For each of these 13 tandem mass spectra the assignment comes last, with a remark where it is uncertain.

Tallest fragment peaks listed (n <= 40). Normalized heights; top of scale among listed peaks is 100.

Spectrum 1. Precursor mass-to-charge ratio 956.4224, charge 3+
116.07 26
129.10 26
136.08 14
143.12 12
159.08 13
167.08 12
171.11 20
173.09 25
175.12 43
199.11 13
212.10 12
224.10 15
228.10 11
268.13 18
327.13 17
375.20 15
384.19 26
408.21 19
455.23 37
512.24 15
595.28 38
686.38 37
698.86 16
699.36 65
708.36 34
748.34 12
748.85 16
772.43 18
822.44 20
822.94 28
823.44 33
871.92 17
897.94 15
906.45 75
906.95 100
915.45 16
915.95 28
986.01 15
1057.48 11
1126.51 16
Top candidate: TGS(+79.97)PTSTSPNDPTSAGAIRS(+79.97)PFGLSSSK (outside chance); TGSPTSTS(+79.97)PNDPTSAGAIRS(+79.97)PFGLSSSK (outside chance); TGSPTS(+79.97)TSPNDPTSAGAIRS(+79.97)PFGLSSSK (outside chance)
Localization is not certain.
Peak identities (top candidate):
129.10 y1-H2O
159.08 b2
228.10 b3-H3PO4
408.21 y4
708.36 y7-NH3
822.44 y8
822.94 y17-H3PO4^2
823.44 y17-H3PO4^2 iso1
871.92 y17^2
986.01 y20-H3PO4^2

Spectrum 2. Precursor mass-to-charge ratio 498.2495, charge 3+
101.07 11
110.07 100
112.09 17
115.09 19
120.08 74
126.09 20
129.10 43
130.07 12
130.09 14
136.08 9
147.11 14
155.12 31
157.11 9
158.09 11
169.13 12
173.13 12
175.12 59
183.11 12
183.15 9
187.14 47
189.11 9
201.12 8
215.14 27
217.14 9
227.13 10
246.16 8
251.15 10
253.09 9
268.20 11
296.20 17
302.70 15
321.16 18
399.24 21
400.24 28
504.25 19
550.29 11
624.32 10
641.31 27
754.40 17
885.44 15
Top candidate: S(+79.97)LITLMLHNNTR (secure)
Theoretical neutral mass: 1491.7269 Da; Matched intensity: 41%; Organism: Neurospora crassa; Residues the ladder does not order: S1-I3, T4-L5, N9-T11
Peak identities:
110.07 imm H
112.09 imm R-NH3
157.11 y1-H2O
158.09 y1-NH3
175.12 y1
183.11 b2-H3PO4
253.09 a2
296.20 b3-H3PO4
321.16 y5^2
504.25 y4
550.29 y9^2
641.31 y5
754.40 y6
885.44 y7

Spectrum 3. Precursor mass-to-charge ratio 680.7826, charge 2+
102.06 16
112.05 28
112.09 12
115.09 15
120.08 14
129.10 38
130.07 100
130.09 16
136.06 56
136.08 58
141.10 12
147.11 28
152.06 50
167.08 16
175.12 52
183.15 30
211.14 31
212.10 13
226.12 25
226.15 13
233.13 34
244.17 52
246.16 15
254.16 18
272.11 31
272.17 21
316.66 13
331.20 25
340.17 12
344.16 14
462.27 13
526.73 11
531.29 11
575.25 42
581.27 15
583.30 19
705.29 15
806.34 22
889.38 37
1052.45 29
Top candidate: LPYT(+79.97)TY(+79.97)VSTR (probable)
Theoretical neutral mass: 1359.5513 Da; Matched intensity: 33%; Organism: Neurospora crassa; Residues the ladder does not order: L1-P2, Y3-T4, V7-T9
Peak identities:
112.09 imm R-NH3
136.08 imm Y
175.12 y1
183.15 a2
211.14 b2
462.27 y4
526.73 y8-H3PO4^2
575.25 y9-H3PO4^2
705.29 y5
806.34 y6
889.38 y7-H3PO4
1052.45 y8-H3PO4

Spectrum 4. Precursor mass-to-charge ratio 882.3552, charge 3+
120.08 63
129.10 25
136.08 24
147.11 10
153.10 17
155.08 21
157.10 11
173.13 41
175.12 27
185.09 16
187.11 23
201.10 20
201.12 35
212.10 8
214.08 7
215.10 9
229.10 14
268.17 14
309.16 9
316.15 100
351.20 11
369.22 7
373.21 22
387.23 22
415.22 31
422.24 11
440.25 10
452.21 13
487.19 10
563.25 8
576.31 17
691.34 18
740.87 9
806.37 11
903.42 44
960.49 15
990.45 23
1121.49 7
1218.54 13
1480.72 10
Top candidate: SSGSFGFDPSSGFS(+79.97)PMSPDDNSSIR (uncertain); S(+79.97)SGSFGFDPSSGFSPMSPDDNSSIR (outside chance); SSGS(+79.97)FGFDPSSGFSPMSPDDNSSIR (outside chance); SS(+79.97)GSFGFDPSSGFSPMSPDDNSSIR (outside chance)
Localization is not certain.
Peak identities (top candidate):
120.08 imm F
175.12 y1
214.08 b3-H2O
452.21 y8^2
576.31 y5
691.34 y6
806.37 y7
903.42 y8
990.45 y9
1121.49 y10
1218.54 y11

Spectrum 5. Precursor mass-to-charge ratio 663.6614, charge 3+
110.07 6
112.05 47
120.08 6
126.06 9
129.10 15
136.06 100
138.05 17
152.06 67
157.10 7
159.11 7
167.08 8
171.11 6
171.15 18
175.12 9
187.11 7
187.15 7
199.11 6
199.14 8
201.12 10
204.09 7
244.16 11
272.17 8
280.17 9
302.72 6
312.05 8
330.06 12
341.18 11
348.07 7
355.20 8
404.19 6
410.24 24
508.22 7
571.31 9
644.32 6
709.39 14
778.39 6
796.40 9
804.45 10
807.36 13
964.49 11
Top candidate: VVTGHSNTVSVTPTTPS(+79.97)PK (probable)
Theoretical neutral mass: 1987.9616 Da; Matched intensity: 29%; Organism: Neurospora crassa; Residues the ladder does not order: T3-T8, V9-T12, P13-T15, P16-S17, P18-K19
Peak identities:
110.07 imm H
129.10 y1-H2O
157.10 y3-H3PO4^2
171.15 a2
199.14 b2
244.16 y2
355.20 y7-H3PO4^2
404.19 y7^2
410.24 y4-H3PO4
508.22 y4
709.39 y7-H3PO4
778.39 b8-H2O
796.40 b8
807.36 y7
964.49 b10-H2O

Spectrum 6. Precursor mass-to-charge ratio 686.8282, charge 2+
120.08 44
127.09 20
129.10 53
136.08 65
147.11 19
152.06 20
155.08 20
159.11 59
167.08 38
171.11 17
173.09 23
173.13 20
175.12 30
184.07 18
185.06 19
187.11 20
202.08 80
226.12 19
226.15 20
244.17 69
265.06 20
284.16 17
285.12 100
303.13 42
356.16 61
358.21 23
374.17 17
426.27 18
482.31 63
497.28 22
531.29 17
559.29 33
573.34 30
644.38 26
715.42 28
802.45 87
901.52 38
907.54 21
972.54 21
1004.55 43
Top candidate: SNTAVSAAFS(+79.97)LPK (secure)
Theoretical neutral mass: 1371.6435 Da; Matched intensity: 66%; Organism: Neurospora crassa; Residues the ladder does not order: S1-N2, V5-L11
Peak identities:
120.08 imm F
129.10 y1-H2O
147.11 y1
155.08 internal-TA-H2O
159.11 internal-VS-CO
171.11 internal-AV
173.09 internal-TA
184.07 b2-H2O
185.06 b2-NH3
187.11 internal-VS
202.08 b2
226.15 y2-H2O
244.17 y2
285.12 b3-H2O
303.13 b3
356.16 b4-H2O
358.21 y7-H3PO4^2
374.17 b4
426.27 y4-H3PO4
573.34 y5-H3PO4
644.38 y6-H3PO4
715.42 y7-H3PO4
802.45 y8-H3PO4
901.52 y9-H3PO4

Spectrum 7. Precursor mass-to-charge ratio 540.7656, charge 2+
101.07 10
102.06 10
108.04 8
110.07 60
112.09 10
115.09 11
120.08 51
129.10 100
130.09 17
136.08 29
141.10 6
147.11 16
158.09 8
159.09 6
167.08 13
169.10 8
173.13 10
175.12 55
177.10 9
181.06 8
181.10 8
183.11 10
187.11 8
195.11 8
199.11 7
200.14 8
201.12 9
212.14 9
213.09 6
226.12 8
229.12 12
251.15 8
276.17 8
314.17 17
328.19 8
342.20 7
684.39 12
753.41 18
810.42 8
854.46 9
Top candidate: KTS(+79.97)SFFKR (probable); KT(+79.97)SSFFKR (outside chance)
Localization is not certain.
Theoretical neutral mass: 1079.5165 Da; Matched intensity: 27%; Organism: Neurospora crassa; Residues the ladder does not order: K1-S3, S4-K7
Peak identities (top candidate):
112.09 imm R-NH3
120.08 imm F
158.09 y1-NH3
175.12 y1
212.14 b2-H2O
684.39 y5
753.41 y6-H3PO4
854.46 y7-H3PO4

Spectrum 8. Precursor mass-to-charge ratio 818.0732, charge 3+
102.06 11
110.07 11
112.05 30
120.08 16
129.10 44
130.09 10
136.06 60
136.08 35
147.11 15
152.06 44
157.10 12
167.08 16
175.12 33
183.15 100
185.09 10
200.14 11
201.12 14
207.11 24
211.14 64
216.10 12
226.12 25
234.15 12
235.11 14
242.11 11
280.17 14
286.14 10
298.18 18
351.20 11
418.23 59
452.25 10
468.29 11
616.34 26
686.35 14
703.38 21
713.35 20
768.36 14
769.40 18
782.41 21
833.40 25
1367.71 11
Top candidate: IPISATLGSM(+15.99)PSTTKAPS(+79.97)PTPSSK (favoured)
Peak identities:
129.10 y1-H2O
130.09 y1-NH3
147.11 y1
183.15 a2
211.14 b2
234.15 y2
280.17 internal-PIS-H2O
286.14 internal-PST
298.18 internal-PIS
418.23 y4
616.34 y6
782.41 y8-H3PO4
1367.71 y14-H3PO4

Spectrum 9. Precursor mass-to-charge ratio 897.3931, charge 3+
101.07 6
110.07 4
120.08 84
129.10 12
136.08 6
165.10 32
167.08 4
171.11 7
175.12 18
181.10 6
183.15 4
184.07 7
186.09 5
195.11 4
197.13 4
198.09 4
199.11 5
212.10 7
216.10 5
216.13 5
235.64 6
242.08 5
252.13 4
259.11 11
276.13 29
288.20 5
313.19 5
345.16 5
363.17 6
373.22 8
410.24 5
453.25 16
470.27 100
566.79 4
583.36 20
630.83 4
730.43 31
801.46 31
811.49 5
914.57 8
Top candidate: FQSAGQSKAS(+79.97)DDDDDELAFLPPTR (uncertain); FQSAGQS(+79.97)KASDDDDDELAFLPPTR (uncertain); FQS(+79.97)AGQSKASDDDDDELAFLPPTR (outside chance)
Localization is not certain.
Organism: Neurospora crassa
Peak identities (top candidate):
101.07 imm Q
120.08 imm F
171.11 internal-PT-CO
175.12 y1
181.10 internal-PT-H2O
186.09 internal-GQ
195.11 internal-PP
198.09 internal-QS-H2O
199.11 internal-PT
216.10 internal-QS
216.13 internal-SK
235.64 y4^2
259.11 b2-NH3
276.13 b2
345.16 b3-H2O
363.17 b3
373.22 y3
453.25 y4-NH3
470.27 y4
583.36 y5
730.43 y6
801.46 y7

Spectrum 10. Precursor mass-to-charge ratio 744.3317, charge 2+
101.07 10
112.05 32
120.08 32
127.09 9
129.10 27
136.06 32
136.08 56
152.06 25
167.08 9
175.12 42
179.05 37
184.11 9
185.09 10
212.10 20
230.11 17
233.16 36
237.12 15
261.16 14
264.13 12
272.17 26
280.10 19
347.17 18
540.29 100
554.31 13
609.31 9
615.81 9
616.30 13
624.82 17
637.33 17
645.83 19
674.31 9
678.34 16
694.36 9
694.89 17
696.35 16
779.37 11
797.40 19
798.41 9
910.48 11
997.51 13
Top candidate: AGTYSLTSS(+79.97)PPNGR (probable); AGTYSLTS(+79.97)SPPNGR (outside chance)
Localization is not certain.
Theoretical neutral mass: 1486.6453 Da; Matched intensity: 38%; Organism: Neurospora crassa; Residues the ladder does not order: A1-T3, Y4-S9, P10-G13
Peak identities (top candidate):
101.07 a2
136.08 imm Y
175.12 y1
212.10 b3-H2O
230.11 b3
540.29 y5
609.31 y6-H3PO4
696.35 y7-H3PO4
797.40 y8-H3PO4
910.48 y9-H3PO4
997.51 y10-H3PO4

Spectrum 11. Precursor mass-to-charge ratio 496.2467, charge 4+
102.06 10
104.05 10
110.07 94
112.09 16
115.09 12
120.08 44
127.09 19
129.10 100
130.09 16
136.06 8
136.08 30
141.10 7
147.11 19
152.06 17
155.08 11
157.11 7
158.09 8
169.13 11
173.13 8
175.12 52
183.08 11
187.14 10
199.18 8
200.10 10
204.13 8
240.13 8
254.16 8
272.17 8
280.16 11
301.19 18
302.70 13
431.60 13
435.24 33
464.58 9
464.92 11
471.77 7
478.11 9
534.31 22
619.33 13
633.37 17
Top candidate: AQKPSHT(+79.97)PVGEHVVPYR (favoured); AQKPS(+79.97)HTPVGEHVVPYR (outside chance)
Localization is not certain.
Organism: Neurospora crassa
Peak identities (top candidate):
102.06 imm E
110.07 imm H
112.09 imm R-NH3
136.08 imm Y
157.11 y1-H2O
158.09 y1-NH3
175.12 y1
183.08 b2-NH3
200.10 b2
435.24 y3
534.31 y4
633.37 y5

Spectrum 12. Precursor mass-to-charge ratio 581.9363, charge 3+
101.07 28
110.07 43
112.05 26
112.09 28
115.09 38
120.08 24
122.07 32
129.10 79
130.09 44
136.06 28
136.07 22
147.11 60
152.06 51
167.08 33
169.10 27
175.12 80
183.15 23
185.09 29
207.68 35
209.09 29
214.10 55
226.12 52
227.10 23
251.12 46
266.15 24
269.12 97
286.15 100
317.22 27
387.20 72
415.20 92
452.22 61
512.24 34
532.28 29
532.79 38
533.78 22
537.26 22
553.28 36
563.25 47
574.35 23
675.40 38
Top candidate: TERDSGQS(+79.97)QTGSLGLK (uncertain); TERDS(+79.97)GQSQTGSLGLK (outside chance); T(+79.97)ERDSGQSQTGSLGLK (outside chance)
Localization is not certain.
Organism: Neurospora crassa
Peak identities (top candidate):
101.07 imm Q
112.09 imm R-NH3
129.10 y1-H2O
130.09 y1-NH3
147.11 y1
317.22 y3
387.20 b3
574.35 y6
675.40 y7

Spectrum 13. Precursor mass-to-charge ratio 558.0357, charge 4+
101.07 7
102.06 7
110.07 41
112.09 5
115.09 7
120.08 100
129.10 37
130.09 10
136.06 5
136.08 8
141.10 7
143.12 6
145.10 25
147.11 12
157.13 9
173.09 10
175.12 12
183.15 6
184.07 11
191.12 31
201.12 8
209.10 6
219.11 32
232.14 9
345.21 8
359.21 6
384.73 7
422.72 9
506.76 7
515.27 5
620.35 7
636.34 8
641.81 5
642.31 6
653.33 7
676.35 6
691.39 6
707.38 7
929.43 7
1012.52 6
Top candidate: FAAPSRPLS(+79.97)PLPAHALFNDK (favoured); FAAPS(+79.97)RPLSPLPAHALFNDK (outside chance)
Localization is not certain.
Organism: Neurospora crassa
Peak identities (top candidate):
110.07 imm H
112.09 imm R-NH3
120.08 imm F
129.10 y1-H2O
130.09 y1-NH3
147.11 y1
191.12 a2
209.10 internal-AH
219.11 b2
422.72 y7^2
506.76 y9^2
636.34 y5
707.38 y6
1012.52 y9

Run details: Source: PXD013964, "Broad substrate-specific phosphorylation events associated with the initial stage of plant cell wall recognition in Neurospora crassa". Sample: Neurospora crassa. The study asks how Neurospora crassa changes protein phosphorylation in the first minutes after sensing plant cell wall-related sugars. Sucrose-grown wild-type mycelium was starved briefly, then shifted for 2 min to D-galacturonic acid plus L-rhamnose, D-glucose, D-xylose, cellobiose or glucomannodextrins, or kept for 1 h without carbon, with 4 biological replicates. Global proteome and IMAC-enriched phosphoproteome were measured label-free. Protease: trypsin. Spectra from Q Exactive.